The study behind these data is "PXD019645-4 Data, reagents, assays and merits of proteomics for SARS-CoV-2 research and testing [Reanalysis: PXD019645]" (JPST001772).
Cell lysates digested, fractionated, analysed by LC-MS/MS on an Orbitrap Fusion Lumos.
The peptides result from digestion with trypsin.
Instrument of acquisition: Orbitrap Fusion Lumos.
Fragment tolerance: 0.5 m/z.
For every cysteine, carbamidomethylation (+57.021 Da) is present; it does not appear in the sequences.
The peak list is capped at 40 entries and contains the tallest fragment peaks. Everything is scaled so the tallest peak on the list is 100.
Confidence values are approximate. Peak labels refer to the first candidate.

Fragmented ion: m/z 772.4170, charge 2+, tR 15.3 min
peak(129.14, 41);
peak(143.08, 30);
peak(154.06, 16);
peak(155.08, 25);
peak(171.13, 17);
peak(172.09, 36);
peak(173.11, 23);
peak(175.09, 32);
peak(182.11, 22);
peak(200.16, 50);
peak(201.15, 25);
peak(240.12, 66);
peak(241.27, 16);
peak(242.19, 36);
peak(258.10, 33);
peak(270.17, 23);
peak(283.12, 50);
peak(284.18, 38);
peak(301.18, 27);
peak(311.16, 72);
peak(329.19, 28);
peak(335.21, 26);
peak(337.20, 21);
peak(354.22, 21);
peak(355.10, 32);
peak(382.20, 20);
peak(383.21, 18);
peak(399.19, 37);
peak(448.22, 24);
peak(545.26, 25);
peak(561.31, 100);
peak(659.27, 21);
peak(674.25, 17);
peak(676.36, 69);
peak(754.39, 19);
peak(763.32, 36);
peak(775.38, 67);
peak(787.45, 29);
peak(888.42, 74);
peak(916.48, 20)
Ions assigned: y1 (175.09); y2 (335.21); y3 (448.22); y4 (561.31); y5 (676.36); y6 (775.38); y7 (888.42); b2 (200.16); b3 (301.18); y5-NH3 (659.27); b2-H2O (182.11); b3-H2O (283.12); b4-H2O (382.20); a2 (172.09); parent-H2O++ (763.32)
Putative peptide: QATVQQLVDLLCR (confidence 99%)
Modifications: only the fixed ones; Elemental formula: C65H114N20O21S; Monoisotopic mass: 1542.8188 Da; Mass error: +0.4 ppm; Matched intensity: 47%; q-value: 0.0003; Neutral mass: 1542.819 Da